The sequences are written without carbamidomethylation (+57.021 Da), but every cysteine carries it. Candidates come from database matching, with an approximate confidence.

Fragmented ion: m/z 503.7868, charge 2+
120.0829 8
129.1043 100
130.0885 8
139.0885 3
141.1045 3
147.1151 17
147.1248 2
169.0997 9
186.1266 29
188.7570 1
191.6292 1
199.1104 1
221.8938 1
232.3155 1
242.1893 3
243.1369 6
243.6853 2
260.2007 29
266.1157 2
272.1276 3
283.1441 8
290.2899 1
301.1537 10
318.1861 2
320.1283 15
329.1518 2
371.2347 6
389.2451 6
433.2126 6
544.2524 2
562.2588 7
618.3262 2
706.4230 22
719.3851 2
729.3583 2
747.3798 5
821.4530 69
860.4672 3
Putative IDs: {"GKDGFLELK": 0.99}
PTMs: none
Theoretical neutral mass: 1005.5495 Da
Protein match: T-cell surface protein tactile (CD96, P40200)
Position in protein: 326-334
Species: Homo sapiens
Peaks accounted for: immonium F (120.0829); y1-18 (129.1043); y1-17 (130.0885); y1 (147.1151); b2-17 (169.0997); b2 (186.1266); y2-18 (242.1893); internal LE (243.1369); y2 (260.2007); b3-18 (283.1441); b3 (301.1537); internal GFL (318.1861); internal DGF (320.1283); y3-18 (371.2347); y3 (389.2451); internal DGFL (433.2126); y6 (706.4230); a7 (719.3851); b7 (747.3798); y7 (821.4530); b8 (860.4672)

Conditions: Sample from Homo sapiens. Digestion enzyme: trypsin. Peptides were fragmented with HCD.